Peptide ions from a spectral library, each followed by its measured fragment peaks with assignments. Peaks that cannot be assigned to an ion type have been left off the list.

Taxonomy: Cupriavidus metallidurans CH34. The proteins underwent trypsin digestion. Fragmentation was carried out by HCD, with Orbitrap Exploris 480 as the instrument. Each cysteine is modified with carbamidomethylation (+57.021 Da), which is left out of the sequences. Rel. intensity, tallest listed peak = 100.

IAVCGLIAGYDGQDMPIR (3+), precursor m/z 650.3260
157.1333 <22> [a2]
171.1124 <18> [internal AV]
175.1186 <66> [y1]
185.1282 <36> [b2]
186.0871 <19> [internal GQ]
193.0968 <46> [internal GY-CO]
221.0915 <19> [internal GY]
251.0999 <17> [internal YD-CO]
279.0966 <19> [internal YD]
284.1980 <14> [b3]
288.2036 <20> [y2]
331.1436 <53> [internal AVC]
336.1201 <16> [internal GYD]
368.2315 <27> [y3-NH3]
385.2548 <88> [y3]
444.2271 <16> [b4]
473.2518 <13> [a5]
501.2468 <39> [b5]
516.2966 <100> [y4]
586.3385 <24> [a6]
614.3354 <46> [b6]
631.3217 <70> [y5]
727.4153 <16> [b7]
759.3848 <14> [y6]
799.3802 <14> [y7-NH3]
816.4028 <71> [y7]
914.4091 <13> [y8-NH3]
931.4288 <63> [y8]
1151.5186 <32> [y10]
1222.5449 <21> [y11]
Conf.: 99%

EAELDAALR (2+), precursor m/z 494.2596
173.0916 <76> [a2]
175.1184 <99> [y1]
183.0766 <41> [b2-H2O]
201.0872 <65> [b2]
300.1556 <71> [internal LDA]
359.2396 <37> [y3]
430.2784 <96> [y4]
545.3034 <93> [y5]
658.3903 <100> [y6]
787.4283 <43> [y7]
Conf.: 99%

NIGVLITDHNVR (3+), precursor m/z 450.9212
143.1178 <15> [internal IG-CO]
157.0969 <17> [internal GV]
171.1125 <10> [internal IG]
175.1186 <14> [y1]
199.1803 <17> [internal LI-CO]
200.1391 <100> [a2]
227.1755 <6> [internal LI]
228.1341 <14> [b2]
263.1475 <12> [y4(2+)]
270.1809 <26> [internal IGV]
320.6613 <5> [y5(2+)]
371.1843 <16> [y6(2+)]
388.2303 <13> [y3]
427.7267 <18> [y7(2+)]
484.2669 <9> [y8(2+)]
525.2884 <43> [y4]
562.3093 <5> [y10(2+)]
640.3145 <19> [y5]
724.3362 <5> [y6-NH3]
741.3628 <72> [y6]
854.4474 <32> [y7]
967.5276 <14> [y8]
Conf.: 99%

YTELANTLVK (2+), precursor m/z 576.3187
129.1023 <43> [y1-H2O]
130.0862 <23> [y1-NH3]
136.0755 <100> [immonium Y]
147.1128 <43> [y1]
237.1227 <29> [a2]
247.1073 <21> [b2-H2O]
645.3940 <18> [y6]
758.4797 <14> [y7]
887.5192 <18> [y8]
988.5687 <11> [y9]
Conf.: 99%

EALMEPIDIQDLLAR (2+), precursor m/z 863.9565
173.0920 <7> [a2]
175.1190 <8> [y1]
183.0766 <7> [b2-H2O]
201.0869 <33> [b2]
217.1365 <7> [internal LM-CO]
245.1313 <6> [internal LM]
261.0901 <10> [internal ME]
296.1610 <9> [b3-H2O]
314.1711 <27> [b3]
326.1706 <6> [internal PID]
472.3290 <10> [y4]
715.4105 <9> [y6]
828.4940 <19> [y7]
943.5219 <19> [y8]
1056.6008 <5> [y9]
1153.6564 <100> [y10]
1264.6904 <6> [y11-H2O]
1282.6998 <22> [y11]
1413.7423 <13> [y12]
Conf.: 99%

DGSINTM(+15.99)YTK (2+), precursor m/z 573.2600
129.1023 <70> [y1-H2O]
130.0863 <24> [y1-NH3]
136.0757 <31> [immonium Y]
145.0605 <36> [a2]
147.1127 <41> [y1]
173.0557 <73> [b2]
232.0918 <29> [a3]
242.0774 <46> [b3-H2O]
248.1603 <31> [y2]
260.0872 <90> [b3]
411.2221 <38> [y3]
595.3080 <23> [y5-CH4SO]
659.3066 <33> [y5]
709.3503 <73> [y6-CH4SO]
756.3283 <32> [y6-NH3]
773.3483 <100> [y6]
822.4317 <24> [y7-CH4SO]
Conf.: 99%